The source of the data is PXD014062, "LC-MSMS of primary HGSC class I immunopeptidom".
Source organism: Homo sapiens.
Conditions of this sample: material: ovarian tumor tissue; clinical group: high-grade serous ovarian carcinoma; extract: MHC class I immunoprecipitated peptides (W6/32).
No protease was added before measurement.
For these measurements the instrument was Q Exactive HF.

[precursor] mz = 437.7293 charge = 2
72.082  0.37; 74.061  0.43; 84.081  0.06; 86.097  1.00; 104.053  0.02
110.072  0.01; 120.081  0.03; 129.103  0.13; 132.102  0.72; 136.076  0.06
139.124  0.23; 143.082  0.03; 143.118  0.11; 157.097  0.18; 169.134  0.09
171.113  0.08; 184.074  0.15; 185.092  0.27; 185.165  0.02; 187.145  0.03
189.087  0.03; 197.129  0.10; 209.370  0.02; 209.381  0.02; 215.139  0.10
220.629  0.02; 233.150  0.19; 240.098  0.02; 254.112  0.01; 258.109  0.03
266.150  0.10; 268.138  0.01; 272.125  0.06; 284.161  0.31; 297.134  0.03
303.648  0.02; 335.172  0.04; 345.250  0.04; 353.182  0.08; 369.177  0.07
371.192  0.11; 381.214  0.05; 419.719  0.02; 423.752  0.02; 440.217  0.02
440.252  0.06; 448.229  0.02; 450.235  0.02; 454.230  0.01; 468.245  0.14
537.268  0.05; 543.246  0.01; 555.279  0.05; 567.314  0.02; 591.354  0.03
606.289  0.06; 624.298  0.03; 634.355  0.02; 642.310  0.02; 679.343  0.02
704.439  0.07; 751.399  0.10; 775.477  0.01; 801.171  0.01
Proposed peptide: SPSPVSSTL (confident, 99%)
Modified residues: none
Error: -0.4 ppm
Explained intensity: 73%
Bond coverage: 7 of 8
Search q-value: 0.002
Stretches of unproven order: S1-P2
Fragment assignments:
132.102 → y_1 +L
233.150 → y_2 +T
185.092 → b_2 +SP
272.125 → b_3 +S
369.177 → b_4 +P
468.245 → b_5 +V
555.279 → b_6 +S
642.310 → b_7 +S
215.139 → y_2-H2O
254.112 → b_3-H2O
450.235 → b_5-H2O
537.268 → b_6-H2O
624.298 → b_7-H2O
157.097 → a_2
440.252 → a_5
169.134 → internal-PV-CO
189.087 → internal-ST
197.129 → internal-PV
266.150 → internal-SPV-H2O
284.161 → internal-SPV
371.192 → internal-SPVS
381.214 → internal-PSPV
72.082 → V immonium
74.061 → T immonium
86.097 → L/I immonium